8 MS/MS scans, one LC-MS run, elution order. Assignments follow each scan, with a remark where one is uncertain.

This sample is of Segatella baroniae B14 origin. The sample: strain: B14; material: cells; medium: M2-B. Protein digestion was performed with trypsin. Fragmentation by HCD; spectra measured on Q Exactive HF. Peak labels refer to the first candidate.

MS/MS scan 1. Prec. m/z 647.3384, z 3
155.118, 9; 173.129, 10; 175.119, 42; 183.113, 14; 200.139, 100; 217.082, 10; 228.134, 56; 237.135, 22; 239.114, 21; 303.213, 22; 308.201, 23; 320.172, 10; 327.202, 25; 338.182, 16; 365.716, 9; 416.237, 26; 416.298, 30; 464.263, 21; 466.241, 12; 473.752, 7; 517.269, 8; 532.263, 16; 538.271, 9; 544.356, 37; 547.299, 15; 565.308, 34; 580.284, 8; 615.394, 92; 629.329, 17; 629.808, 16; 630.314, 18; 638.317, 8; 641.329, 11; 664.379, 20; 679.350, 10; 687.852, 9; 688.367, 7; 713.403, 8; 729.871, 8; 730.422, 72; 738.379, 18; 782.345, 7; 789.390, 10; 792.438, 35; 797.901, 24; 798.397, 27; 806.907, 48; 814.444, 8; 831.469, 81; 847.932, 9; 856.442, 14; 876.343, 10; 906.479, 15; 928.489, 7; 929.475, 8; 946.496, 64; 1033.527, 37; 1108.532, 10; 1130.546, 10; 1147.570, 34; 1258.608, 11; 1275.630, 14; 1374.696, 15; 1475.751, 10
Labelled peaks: 175.12 = y1, 303.21 = y2, 416.30 = y3, 544.36 = y4, 615.39 = y5, 308.20 = y5²⁺, 730.42 = y6, 365.72 = y6²⁺, 831.47 = y7, 416.24 = y7²⁺, 946.50 = y8, 473.75 = y8²⁺, 1033.53 = y9, 517.27 = y9²⁺, 1147.57 = y10, 1275.63 = y11, 638.32 = y11²⁺, 1374.70 = y12, 687.85 = y12²⁺, 1475.75 = y13, 738.38 = y13²⁺, 806.91 = y14²⁺, 538.27 = y14³⁺, 856.44 = y15²⁺, 228.13 = b2, 327.20 = b3, 464.26 = b4, 565.31 = b5, 664.38 = b6, 792.44 = b7, 906.48 = b8, 1108.53 = b10, 814.44 = y7-NH3, 928.49 = y8-H2O, 929.48 = y8-NH3, 1130.55 = y10-NH3, 1258.61 = y11-NH3, 629.81 = y11-NH3²⁺, 797.90 = y14-H2O²⁺, 798.40 = y14-NH3²⁺, 847.93 = y15-NH3²⁺, 547.30 = b5-H2O, 200.14 = a2, 641.33 = precursor-NH3³⁺, 217.08 = internal DT, 237.14 = internal VH, 239.11 = internal HT, 320.17 = internal VHT-H2O, 338.18 = internal VHT, 466.24 = internal HTVQ, 630.31 = y11-NH3²⁺ isotope
Interpretation: NLVHTVQNSDTDAQIKR at M+1 - 99%
Mods: none
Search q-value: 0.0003

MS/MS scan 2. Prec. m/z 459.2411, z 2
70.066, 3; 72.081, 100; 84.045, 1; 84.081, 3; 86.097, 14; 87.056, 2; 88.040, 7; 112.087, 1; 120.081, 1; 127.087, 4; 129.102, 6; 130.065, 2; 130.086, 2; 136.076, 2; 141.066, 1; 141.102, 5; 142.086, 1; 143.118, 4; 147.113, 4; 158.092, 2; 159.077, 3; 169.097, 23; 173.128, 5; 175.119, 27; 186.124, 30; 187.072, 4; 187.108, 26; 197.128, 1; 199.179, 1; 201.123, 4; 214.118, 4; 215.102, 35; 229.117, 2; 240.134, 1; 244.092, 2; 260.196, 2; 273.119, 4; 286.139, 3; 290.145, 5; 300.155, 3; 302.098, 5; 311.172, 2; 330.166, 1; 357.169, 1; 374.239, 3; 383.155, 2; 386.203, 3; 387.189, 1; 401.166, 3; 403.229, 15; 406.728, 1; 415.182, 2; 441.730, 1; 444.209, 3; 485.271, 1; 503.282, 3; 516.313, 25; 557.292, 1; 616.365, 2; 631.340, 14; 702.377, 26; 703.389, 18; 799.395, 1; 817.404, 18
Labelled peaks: 175.12 = y1, 290.15 = y2, 403.23 = y3, 516.31 = y4, 631.34 = y5, 702.38 = y6, 817.40 = y7, 215.10 = b2, 286.14 = b3, 401.17 = b4, 158.09 = y1-NH3, 273.12 = y2-NH3, 386.20 = y3-NH3, 799.40 = y7-H2O, 383.16 = b4-H2O, 187.11 = a2, 159.08 = internal DA-CO, 187.07 = internal DA, 201.12 = internal DI-CO, 229.12 = internal DI, 300.16 = internal ADI, 302.10 = internal DAD, 415.18 = internal DADI, 72.08 = imm V, 86.10 = imm L/I, 88.04 = imm D, 112.09 = imm R-NH3
Interpretation: VDADIIDR at M+1 - 99%
Mods: none
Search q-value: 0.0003

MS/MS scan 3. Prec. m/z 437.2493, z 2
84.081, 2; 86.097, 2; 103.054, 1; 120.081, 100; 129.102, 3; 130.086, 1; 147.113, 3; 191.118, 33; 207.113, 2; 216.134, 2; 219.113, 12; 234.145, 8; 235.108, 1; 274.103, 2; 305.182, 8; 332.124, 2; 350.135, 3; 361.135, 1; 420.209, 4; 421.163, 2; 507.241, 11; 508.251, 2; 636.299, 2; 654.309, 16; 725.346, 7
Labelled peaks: no assignments
Interpretation: no confident match

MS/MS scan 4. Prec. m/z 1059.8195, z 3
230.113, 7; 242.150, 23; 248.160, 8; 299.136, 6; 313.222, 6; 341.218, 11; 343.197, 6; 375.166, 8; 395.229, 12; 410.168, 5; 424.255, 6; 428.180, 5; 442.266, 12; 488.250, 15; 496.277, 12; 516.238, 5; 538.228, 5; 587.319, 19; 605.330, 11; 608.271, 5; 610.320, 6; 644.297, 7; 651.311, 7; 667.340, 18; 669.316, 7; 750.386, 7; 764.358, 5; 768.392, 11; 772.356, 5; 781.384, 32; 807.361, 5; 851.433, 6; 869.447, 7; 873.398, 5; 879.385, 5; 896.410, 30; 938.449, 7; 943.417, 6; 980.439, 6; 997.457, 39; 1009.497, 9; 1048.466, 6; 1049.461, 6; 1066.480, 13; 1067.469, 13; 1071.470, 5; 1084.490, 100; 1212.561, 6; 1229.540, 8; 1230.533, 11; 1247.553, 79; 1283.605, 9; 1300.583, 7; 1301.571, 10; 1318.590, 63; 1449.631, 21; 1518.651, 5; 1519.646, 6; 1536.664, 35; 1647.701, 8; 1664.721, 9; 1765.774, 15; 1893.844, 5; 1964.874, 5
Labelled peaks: 248.16 = y2, 395.23 = y3, 496.28 = y4, 610.32 = y5, 667.34 = y6, 781.38 = y7, 896.41 = y8, 997.46 = y9, 1084.49 = y10, 1247.55 = y11, 1318.59 = y12, 1449.63 = y13, 1536.66 = y14, 1664.72 = y15, 1765.77 = y16, 1964.87 = y18, 242.15 = b3, 341.22 = b4, 442.27 = b5, 605.33 = b6, 768.39 = b7, 869.45 = b8, 764.36 = y7-NH3, 879.39 = y8-NH3, 980.44 = y9-NH3, 1066.48 = y10-H2O, 1067.47 = y10-NH3, 1229.54 = y11-H2O, 1230.53 = y11-NH3, 1300.58 = y12-H2O, 1301.57 = y12-NH3, 1518.65 = y14-H2O, 1519.65 = y14-NH3, 1647.70 = y15-NH3, 424.26 = b5-H2O, 587.32 = b6-H2O, 750.39 = b7-H2O, 851.43 = b8-H2O, 1009.50 = b10-H2O, 313.22 = a4, 230.11 = internal QT, 410.17 = internal TYY-H2O, 428.18 = internal TYY
Interpretation: GAIVTYYTSAGQAQTQSMAYSTDNGNTFTK at M+1 - 98%
Mods: none
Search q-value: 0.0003

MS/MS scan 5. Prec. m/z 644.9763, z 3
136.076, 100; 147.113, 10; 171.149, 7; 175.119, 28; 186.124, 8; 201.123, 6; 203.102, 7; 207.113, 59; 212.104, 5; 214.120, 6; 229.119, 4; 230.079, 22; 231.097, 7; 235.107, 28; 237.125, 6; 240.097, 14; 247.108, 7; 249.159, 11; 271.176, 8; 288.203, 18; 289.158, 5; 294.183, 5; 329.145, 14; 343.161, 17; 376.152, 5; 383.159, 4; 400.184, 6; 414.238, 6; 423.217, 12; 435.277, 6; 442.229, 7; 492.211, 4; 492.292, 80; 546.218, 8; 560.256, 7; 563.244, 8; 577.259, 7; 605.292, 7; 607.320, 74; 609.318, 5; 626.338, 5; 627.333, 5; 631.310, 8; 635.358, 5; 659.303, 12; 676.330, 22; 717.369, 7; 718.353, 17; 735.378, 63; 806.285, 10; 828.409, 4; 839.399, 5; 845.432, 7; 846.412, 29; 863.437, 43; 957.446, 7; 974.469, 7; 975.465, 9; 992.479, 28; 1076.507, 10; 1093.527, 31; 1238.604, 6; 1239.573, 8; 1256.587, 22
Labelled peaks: 175.12 = y1, 288.20 = y2, 492.29 = y4, 607.32 = y5, 735.38 = y6, 863.44 = y7, 992.48 = y8, 1093.53 = y9, 1256.59 = y10, 235.11 = b2, 577.26 = b5, 676.33 = b6, 839.40 = b7, 271.18 = y2-NH3, 717.37 = y6-H2O, 718.35 = y6-NH3, 845.43 = y7-H2O, 846.41 = y7-NH3, 423.22 = y7-H2O²⁺, 974.47 = y8-H2O, 1076.51 = y9-NH3, 1239.57 = y10-NH3, 659.30 = b6-NH3, 207.11 = a2, 186.12 = internal NV-CO, 201.12 = internal ID-CO, 203.10 = internal TE-CO, 214.12 = internal NV, 229.12 = internal ID, 230.08 = internal DN, 231.10 = internal TE, 329.15 = internal DNV, 343.16 = internal IDN, 442.23 = internal IDNV, 492.21 = internal DNVY, 136.08 = imm Y, 975.47 = y8-H2O isotope
Interpretation: AYIDNVYTEQQDGFLR at M+1 - 99%
Mods: none
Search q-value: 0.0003

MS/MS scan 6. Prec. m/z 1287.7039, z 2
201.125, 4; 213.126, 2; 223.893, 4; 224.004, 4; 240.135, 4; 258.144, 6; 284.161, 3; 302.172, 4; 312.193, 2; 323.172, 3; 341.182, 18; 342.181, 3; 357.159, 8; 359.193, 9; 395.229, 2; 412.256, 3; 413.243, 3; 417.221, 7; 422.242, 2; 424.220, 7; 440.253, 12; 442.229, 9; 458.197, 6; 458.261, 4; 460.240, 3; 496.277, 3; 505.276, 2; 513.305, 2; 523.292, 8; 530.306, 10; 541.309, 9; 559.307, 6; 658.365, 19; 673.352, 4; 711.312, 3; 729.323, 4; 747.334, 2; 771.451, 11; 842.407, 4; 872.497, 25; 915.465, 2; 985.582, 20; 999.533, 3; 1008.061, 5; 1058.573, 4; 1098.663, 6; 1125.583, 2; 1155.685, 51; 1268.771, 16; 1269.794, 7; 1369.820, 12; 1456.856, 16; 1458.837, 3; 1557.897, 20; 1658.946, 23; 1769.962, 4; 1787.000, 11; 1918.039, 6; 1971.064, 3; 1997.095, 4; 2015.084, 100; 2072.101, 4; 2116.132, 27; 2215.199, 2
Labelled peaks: 417.22 = y3, 530.31 = y4, 658.37 = y5, 771.45 = y6, 872.50 = y7, 985.58 = y8, 1098.66 = y9, 1155.69 = y10, 1268.77 = y11, 1369.82 = y12, 1456.86 = y13, 1557.90 = y14, 1658.95 = y15, 1787.00 = y16, 1918.04 = y17, 2015.08 = y18, 1008.06 = y18²⁺, 2116.13 = y19, 1058.57 = y19²⁺, 2215.20 = y20, 258.14 = b3, 359.19 = b4, 458.26 = b5, 559.31 = b6, 915.47 = b9, 1769.96 = y16-NH3, 1997.10 = y18-H2O, 999.53 = y18-NH3²⁺, 240.14 = b3-H2O, 341.18 = b4-H2O, 440.25 = b5-H2O, 201.13 = internal VT, 284.16 = internal TVT-H2O, 302.17 = internal TVT, 357.16 = internal PMQ
Interpretation: TGVTVTPMQTTSTIGLLTLQLNQR at M+1 - 99%
Mods: none
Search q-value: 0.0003

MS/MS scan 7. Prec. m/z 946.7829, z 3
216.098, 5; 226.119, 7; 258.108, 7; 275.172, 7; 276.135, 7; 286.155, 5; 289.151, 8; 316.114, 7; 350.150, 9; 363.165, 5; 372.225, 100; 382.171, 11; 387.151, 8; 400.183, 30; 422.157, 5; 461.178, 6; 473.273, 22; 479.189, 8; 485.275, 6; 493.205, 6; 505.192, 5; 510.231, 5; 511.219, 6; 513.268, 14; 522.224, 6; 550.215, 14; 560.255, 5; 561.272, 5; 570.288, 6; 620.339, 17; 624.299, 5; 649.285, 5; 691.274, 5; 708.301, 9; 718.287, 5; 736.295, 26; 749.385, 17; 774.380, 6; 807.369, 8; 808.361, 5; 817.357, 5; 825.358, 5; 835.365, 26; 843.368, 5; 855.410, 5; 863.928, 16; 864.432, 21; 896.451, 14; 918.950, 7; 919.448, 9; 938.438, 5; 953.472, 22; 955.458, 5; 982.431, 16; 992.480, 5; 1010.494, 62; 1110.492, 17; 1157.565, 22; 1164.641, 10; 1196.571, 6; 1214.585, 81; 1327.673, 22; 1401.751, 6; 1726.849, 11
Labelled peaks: 275.17 = y3, 372.23 = y4, 473.27 = y5, 620.34 = y6, 749.39 = y7, 896.45 = y8, 953.47 = y9, 1010.49 = y10, 1157.57 = y11, 1214.59 = y12, 1327.67 = y13, 1726.85 = y17, 863.93 = y17²⁺, 258.11 = b3, 387.15 = b4, 550.22 = b5, 736.30 = b6, 835.37 = b7, 982.43 = b8, 1110.49 = b9, 992.48 = y10-H2O, 1196.57 = y12-H2O, 855.41 = y17-NH3²⁺, 918.95 = y18-H2O²⁺, 919.45 = y18-NH3²⁺, 718.29 = b6-H2O, 817.36 = b7-H2O, 522.22 = a5, 708.30 = a6, 807.37 = a7, 216.10 = internal SQ, 226.12 = internal QP, 276.14 = internal FQ, 286.16 = internal WV, 316.11 = internal GEE, 350.15 = internal YW, 400.18 = internal QPSS, 422.16 = internal EEY, 513.27 = internal PSSQI, 570.29 = internal PSSQIG, 864.43 = y17²⁺ isotope
Interpretation: AGEEYWVFQPSSQIGFGGFEFTPGAK at M+2 - 99%
Mods: none
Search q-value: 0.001

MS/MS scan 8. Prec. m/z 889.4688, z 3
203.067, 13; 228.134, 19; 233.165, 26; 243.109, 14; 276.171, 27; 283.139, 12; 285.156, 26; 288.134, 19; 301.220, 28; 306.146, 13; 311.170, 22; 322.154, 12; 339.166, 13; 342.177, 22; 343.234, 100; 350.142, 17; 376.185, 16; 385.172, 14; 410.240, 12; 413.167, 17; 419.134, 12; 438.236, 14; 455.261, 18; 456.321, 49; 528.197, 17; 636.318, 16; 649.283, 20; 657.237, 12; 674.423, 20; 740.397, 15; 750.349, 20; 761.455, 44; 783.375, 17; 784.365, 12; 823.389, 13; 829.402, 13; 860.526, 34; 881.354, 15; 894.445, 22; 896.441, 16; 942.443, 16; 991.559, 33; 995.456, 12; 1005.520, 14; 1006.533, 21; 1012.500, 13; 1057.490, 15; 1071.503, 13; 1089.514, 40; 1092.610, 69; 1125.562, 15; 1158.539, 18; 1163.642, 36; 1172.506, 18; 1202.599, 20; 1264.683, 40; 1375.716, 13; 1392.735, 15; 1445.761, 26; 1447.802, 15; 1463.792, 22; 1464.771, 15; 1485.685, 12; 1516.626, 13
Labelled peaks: 343.23 = y3, 456.32 = y4, 674.42 = y6, 761.46 = y7, 860.53 = y8, 991.56 = y9, 1092.61 = y10, 1163.64 = y11, 1264.68 = y12, 1392.74 = y13, 1463.79 = y14, 228.13 = b2, 285.16 = b3, 455.26 = b5, 740.40 = b8, 942.44 = b10, 1089.51 = b11, 1202.60 = b12, 1375.72 = y13-NH3, 1445.76 = y14-H2O, 1012.50 = y19-NH3²⁺, 339.17 = b4-NH3, 438.24 = b5-NH3, 1071.50 = b11-H2O, 203.07 = internal DS, 243.11 = internal NGA, 288.13 = internal SFA-H2O, 306.15 = internal SFA, 342.18 = internal NGAV, 376.19 = internal DFI
Interpretation: LNGAVVADSDFIAQTATMVSFALPVK at M+1 - 99%
Mods: none
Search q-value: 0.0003